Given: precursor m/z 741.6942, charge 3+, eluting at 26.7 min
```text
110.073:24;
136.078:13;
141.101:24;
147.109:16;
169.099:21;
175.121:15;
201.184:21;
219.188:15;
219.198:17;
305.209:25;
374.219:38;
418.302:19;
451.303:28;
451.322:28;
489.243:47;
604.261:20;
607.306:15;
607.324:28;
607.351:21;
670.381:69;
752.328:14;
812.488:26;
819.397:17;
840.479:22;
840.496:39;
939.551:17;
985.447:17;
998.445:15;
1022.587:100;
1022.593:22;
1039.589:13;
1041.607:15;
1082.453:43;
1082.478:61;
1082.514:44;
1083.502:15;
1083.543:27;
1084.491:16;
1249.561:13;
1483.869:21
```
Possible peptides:
  [iTRAQ8plex]-SQSPDSLDDAQVSEGTLAV	toss-up, 60%
Neutral mass: 2222.061 Da
Fragment ions: b3 607.324, b9 1249.561

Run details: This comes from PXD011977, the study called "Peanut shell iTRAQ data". Species: Arachis hypogaea. Proteomic identification and quantitation of peanut shells under different treatment conditions. Samples were iTRAQ-labelled, pooled into two multiplexed sets, and each set was separated into high-pH reversed-phase fractions analysed by LC-MS/MS. Sample conditions: run type: fraction series; material: shell; extract: high-pH reversed-phase peptide fraction; itraq channels: mixed treatment conditions. The proteins had been digested by trypsin. MS/MS acquired on TripleTOF 5600.